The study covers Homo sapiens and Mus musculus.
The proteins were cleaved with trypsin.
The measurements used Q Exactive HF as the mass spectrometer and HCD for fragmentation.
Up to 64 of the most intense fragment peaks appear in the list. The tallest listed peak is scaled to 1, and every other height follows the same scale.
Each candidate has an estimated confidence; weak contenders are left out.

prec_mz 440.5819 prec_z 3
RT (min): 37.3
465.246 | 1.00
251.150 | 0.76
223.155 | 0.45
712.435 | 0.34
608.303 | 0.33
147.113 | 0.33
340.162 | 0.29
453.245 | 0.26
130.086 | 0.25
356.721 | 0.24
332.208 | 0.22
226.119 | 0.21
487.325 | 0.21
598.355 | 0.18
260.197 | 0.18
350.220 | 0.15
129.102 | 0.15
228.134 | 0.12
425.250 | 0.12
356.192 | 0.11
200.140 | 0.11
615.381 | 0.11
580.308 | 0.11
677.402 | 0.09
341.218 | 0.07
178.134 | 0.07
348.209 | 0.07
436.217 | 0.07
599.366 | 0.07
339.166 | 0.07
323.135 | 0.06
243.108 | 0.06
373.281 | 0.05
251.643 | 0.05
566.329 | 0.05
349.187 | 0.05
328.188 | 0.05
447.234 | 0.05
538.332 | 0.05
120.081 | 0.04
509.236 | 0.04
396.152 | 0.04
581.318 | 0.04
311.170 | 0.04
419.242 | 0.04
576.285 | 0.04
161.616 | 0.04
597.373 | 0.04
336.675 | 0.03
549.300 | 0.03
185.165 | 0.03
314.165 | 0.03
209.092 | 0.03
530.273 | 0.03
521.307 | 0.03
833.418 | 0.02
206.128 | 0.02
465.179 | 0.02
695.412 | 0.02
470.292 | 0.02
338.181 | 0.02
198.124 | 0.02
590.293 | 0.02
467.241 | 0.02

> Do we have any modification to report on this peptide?
Yes. Mods: methylation on E5.

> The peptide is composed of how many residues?
Its length is 11 residues.

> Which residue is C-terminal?
K, that is, lysine.

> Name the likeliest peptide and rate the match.
HLVDE[Methyl]PQNLIK
Assignment confidence: 90%

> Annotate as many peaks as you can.
* 147.113 = y1
* 260.197 = y2
* 373.281 = y3
* 487.325 = y4
* 615.381 = y5
* 712.435 = y6
* 356.721 = y6++
* 251.150 = b2
* 350.220 = b3
* 465.246 = b4
* 608.303 = b5
* 833.418 = b7
* 129.102 = y1-H2O
* 130.086 = y1-NH3
* 470.292 = y4-NH3
* 598.355 = y5-NH3
* 695.412 = y6-NH3
* 348.209 = y6-NH3++
* 419.242 = y7-H2O++
* 332.208 = b3-H2O
* 447.234 = b4-H2O
* 590.293 = b5-H2O
* 223.155 = a2
* 580.308 = a5
* 198.124 = internal PQ-CO
* 200.140 = internal NL-CO
* 226.119 = internal PQ
* 228.134 = internal NL
* 243.108 = internal QN
* 328.188 = internal LVD
* 340.162 = internal PQN
* 341.218 = internal NLI
* 356.192 = internal QNL
* 453.245 = internal PQNL
* 566.329 = internal PQNLI

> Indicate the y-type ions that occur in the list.
y1, y2, y3, y4, y5 and y6.